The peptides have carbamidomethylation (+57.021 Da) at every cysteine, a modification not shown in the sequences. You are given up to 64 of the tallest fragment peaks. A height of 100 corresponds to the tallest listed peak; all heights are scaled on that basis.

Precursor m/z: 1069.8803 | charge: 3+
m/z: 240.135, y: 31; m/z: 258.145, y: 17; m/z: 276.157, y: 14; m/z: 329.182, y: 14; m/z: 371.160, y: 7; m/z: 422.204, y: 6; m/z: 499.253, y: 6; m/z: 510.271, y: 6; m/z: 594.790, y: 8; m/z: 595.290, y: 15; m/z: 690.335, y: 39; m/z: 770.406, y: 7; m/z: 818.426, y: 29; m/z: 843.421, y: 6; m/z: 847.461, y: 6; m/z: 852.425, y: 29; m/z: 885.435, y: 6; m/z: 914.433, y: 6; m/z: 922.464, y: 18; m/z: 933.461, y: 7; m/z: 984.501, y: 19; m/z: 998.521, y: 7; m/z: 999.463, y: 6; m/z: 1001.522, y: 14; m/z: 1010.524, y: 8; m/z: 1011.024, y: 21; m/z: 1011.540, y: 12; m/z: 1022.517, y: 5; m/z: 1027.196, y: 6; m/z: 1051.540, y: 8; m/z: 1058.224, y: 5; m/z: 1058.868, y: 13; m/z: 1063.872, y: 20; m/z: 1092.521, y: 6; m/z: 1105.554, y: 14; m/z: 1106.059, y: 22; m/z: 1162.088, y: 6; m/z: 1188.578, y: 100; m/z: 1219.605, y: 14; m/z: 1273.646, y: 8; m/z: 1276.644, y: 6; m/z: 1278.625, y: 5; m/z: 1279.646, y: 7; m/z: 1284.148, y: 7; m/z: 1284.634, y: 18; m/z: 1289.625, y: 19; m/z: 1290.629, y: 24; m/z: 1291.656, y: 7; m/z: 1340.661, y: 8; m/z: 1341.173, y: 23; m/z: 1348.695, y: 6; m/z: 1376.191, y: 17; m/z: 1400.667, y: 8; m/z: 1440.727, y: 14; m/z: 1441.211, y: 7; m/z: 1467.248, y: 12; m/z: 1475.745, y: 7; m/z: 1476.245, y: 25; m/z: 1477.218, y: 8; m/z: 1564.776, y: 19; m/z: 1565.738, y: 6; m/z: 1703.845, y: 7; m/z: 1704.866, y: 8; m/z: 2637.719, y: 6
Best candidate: EKAQALEDLAGFKELFQTPGTDKPTTDEK (confident)
PTMs: none; Elemental formula: C141H223N35O50; Error: +6.5 ppm; Explained intensity: 61%; From protein: Proliferation marker protein Ki-67 (MKI67, P46013)
Fragment annotation: 240.135 [b2-H2O]; 258.145 [b2]; 276.157 [y2]; 329.182 [b3]; 499.253 [int. PGTDK]; 510.271 [b5-H2O]; 594.790 [y11 2+]; 690.335 [y6]; 770.406 [b7]; 818.426 [y7]; 885.435 [b8]; 933.461 [y8]; 998.521 [b9]; 1001.522 [b18-H2O 2+]; 1010.524 [b18 2+]; 1051.540 [b10-H2O]; 1063.872 [precursor-H2O 3+]; 1105.554 [y20 2+]; 1106.059 [y20 2+ M+1]; 1162.088 [y21 2+]; 1188.578 [y11]; 1219.605 [y22 2+]; 1273.646 [b12]; 1284.148 [y23 2+]; 1289.625 [y12]; 1290.629 [y12 M+1]; 1340.661 [y24 2+]; 1341.173 [y24 2+ M+1]; 1376.191 [y25 2+]; 1400.667 [y13-NH3]; 1467.248 [y27-NH3 2+]; 1475.745 [y27 2+]

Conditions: The sample comes from Homo sapiens. Experimental condition: treatment: SP1 motif DNA; method: label-free; reduction/alkylation: TCEP and MMTS. The digesting enzyme was trypsin. How were the ions fragmented? By HCD.